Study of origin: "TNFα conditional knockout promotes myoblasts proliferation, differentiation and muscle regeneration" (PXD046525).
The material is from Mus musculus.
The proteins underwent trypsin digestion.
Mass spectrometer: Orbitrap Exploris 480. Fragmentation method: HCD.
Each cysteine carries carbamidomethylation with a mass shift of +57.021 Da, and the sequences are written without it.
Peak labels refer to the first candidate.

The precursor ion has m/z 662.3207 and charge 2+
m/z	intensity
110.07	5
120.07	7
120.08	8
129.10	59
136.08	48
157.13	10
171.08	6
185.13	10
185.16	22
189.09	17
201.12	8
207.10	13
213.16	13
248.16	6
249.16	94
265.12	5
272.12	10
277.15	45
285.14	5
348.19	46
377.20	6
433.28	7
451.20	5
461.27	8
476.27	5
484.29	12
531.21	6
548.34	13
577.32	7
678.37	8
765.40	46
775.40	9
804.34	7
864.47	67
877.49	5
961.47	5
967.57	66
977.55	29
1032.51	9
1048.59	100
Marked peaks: 120.07 y1, 207.10 y2, 213.16 b2, 804.34 b7, 189.09 y2-H2O, 185.16 a2
What it could be:
* LVSSPCCIVTST [0.80]
Observed mass: 1322.627 Da